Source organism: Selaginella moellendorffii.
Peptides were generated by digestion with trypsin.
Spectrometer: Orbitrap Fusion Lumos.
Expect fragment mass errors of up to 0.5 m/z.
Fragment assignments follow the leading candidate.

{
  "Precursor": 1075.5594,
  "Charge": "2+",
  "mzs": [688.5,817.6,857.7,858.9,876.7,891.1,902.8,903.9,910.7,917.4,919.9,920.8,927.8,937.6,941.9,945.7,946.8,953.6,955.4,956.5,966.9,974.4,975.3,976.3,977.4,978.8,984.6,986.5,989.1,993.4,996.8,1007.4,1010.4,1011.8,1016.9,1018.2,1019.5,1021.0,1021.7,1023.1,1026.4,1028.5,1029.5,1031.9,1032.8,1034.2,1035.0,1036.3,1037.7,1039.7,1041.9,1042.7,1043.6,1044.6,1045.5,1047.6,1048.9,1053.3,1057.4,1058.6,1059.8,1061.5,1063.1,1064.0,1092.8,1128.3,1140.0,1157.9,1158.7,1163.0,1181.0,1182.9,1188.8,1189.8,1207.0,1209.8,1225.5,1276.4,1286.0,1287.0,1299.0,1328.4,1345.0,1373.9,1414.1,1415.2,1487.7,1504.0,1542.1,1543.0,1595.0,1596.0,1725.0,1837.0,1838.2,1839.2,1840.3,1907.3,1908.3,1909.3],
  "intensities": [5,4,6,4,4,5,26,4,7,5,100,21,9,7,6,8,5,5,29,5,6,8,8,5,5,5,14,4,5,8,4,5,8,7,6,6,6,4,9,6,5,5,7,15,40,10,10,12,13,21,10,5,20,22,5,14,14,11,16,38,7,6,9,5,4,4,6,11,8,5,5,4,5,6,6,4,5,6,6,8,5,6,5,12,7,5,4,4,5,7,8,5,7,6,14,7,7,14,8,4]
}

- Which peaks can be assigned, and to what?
  688.5 = y6 | 817.6 = y7 +E | 945.7 = y8 +Q | 1058.6 = y9 +L | 1157.9 = y10 +V | 1286.0 = y11 +Q | 1542.1 = y13 +QQ | 1838.2 = y16 +PAQ | 919.9 = y16(2+) | 955.4 = y17(2+) +A | 1092.8 = b11 | 1907.3 = b18 | 927.8 = y8-H2O | 1041.9 = y9-NH3 | 1188.8 = b12-NH3 | 946.8 = y8 iso1 | 1042.7 = y9-NH3 iso1 | 1839.2 = y16 iso1 | 1908.3 = b18 iso1

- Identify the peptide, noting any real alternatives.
  1. GALAPAQQQQVLQELESDPK (99%)

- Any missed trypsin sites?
  No, none.

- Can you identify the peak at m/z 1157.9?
  mz=1157.9; ion=y10; description=the last 10 residues (VLQELESDPK), charge 1+